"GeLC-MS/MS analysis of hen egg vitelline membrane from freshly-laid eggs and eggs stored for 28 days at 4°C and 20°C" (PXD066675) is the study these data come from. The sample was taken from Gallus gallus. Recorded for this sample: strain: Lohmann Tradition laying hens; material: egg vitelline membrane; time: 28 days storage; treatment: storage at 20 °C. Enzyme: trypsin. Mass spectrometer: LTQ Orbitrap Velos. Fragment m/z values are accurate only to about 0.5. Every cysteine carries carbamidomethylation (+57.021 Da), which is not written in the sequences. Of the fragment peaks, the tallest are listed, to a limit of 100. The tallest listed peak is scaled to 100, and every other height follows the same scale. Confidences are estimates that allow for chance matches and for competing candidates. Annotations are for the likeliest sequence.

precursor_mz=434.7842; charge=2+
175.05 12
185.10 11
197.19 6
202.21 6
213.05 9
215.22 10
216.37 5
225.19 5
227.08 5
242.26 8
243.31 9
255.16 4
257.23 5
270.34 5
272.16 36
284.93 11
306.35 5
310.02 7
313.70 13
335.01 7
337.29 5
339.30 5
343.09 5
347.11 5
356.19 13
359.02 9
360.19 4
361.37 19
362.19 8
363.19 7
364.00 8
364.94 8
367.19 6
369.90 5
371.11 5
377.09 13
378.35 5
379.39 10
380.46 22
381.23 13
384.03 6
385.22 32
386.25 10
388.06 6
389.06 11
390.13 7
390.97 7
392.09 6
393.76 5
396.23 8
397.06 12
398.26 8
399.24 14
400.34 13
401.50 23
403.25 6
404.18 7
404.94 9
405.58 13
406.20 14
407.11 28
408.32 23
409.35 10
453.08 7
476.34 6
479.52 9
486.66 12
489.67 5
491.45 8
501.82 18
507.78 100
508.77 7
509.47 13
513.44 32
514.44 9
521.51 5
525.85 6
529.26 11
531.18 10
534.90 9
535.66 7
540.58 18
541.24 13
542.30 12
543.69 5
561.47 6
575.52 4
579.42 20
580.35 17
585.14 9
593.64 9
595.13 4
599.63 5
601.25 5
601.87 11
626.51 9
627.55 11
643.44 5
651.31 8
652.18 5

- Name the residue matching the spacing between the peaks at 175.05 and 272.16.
  The residue matching the gap of 97.11 is proline (P), residue mass 97.05.

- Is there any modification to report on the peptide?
  No, nothing to report.

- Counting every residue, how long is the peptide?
  7 residues in total.

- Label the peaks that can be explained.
  175.05 (y1) | 272.16 (y2) | 385.22 (y3) | 513.44 (y4) | 626.51 (y5) | 356.19 (b3) | 255.16 (y2-NH3) | 367.19 (y3-H2O) | 225.19 (b2-H2O) | 579.42 (b5-H2O) | 215.22 (a2) | 386.25 (y3 isotope) | 514.44 (y4 isotope)

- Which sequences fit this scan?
  * ELLKIPR [near certain]

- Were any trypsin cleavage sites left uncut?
  Yes, 1: after K4.

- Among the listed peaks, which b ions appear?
  b3.

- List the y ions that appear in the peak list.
  y1, y2, y3, y4 and y5.

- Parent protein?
  Uromodulin (UMOD, A0A8V0ZX78), residues 103 to 109; the same sequence is also encoded elsewhere (other genes: 1).